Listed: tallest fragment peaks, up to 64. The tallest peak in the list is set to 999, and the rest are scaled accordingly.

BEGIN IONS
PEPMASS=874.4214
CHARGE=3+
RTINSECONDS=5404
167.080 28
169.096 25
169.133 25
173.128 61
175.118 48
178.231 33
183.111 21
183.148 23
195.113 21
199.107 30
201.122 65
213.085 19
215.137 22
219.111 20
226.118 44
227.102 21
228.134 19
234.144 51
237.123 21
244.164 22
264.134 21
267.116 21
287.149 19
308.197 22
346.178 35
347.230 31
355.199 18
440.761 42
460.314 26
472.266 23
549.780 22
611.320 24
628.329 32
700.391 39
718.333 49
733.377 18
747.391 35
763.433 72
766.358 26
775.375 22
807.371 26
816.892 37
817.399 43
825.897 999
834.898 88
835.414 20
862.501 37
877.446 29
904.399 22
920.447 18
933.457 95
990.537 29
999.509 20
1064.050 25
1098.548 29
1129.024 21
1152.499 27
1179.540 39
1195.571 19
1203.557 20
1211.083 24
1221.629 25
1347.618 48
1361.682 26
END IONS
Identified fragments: 234.144 y2; 347.230 y3; 460.314 y4; 763.433 y7; 862.501 y8; 1221.629 y11; 611.320 y11 2+; 999.509 y17 2+; 1211.083 y20 2+; 201.122 b2; 1152.499 b9; 183.111 b2-H2O; 346.178 b3-H2O; 1129.024 b19-H2O 2+; 173.128 a2
Peptide matches:
  VTYMEEERNFTTEQ(+0.98)VTAMLLSK (prob. 75%)
  VTYMEEERN(+0.98)FTTEQVTAMLLSK (prob. 10%)
Species: Mus musculus

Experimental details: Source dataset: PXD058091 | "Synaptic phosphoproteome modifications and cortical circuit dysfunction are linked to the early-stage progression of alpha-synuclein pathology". Organism(s): Mus musculus. Sample conditions: strain: C57; material: sensorimotor cortex homogenate; treatment: alpha-synuclein preformed fibrils; time: 3 months post-injection; extract: phosphopeptide enrichment (PolyMAC). The protease used was trypsin. Run on Orbitrap Fusion Lumos, fragmented with HCD.